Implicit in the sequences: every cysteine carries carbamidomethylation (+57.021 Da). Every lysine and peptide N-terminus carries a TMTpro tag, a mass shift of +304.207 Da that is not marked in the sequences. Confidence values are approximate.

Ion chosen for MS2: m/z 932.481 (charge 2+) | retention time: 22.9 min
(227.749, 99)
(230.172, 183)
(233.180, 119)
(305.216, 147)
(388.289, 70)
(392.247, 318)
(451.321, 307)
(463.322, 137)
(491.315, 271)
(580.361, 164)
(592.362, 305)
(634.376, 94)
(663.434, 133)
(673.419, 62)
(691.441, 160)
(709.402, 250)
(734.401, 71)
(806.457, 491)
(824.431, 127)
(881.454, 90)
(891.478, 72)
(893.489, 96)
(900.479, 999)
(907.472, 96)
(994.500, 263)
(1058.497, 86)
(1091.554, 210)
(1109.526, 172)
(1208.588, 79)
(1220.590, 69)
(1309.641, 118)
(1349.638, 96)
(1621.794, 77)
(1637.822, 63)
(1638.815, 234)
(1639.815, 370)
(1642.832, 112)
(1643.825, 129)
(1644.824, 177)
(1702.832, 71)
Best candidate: SVTVDSM[+15.9949]DEEK (confidence 99%)
Formula: C65[13C]14H132N14[15N]4O30S
Calculated monoisotopic mass: 1862.9429 Da
Share of listed intensity explained: 68%
Bonds covered: 9 of 10
Source protein: Transcription initiation factor IIE subunit beta (GTF2E2, P29084)
Residues: 222-232
Observed mass: 1862.947 Da
Order taken from the database: V4-D5
Peak labels:
whole tag: 305.216
b1+: 392.247
y1+: 451.321
a2+: 463.322
b2+: 491.315
y2+: 580.361
b3+: 592.362
b4-H2O+: 673.419
y3+: 709.402
b5+: 806.457
y4+: 824.431
b6+: 893.489
parent-CH4SO++: 900.479
y5-CH4SO+: 907.472
y6-CH4SO+: 994.500
y6+: 1058.497
b8-CH4SO+: 1091.554
y7-CH4SO+: 1109.526
y8-CH4SO+: 1208.588
b9-CH4SO+: 1220.590
y9-CH4SO+: 1309.641
b10-CH4SO+: 1349.638

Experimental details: The sample under study is from Homo sapiens. Sample conditions: material: cells. Proteins were subjected to digestion with trypsin. Fragmentation | HCD.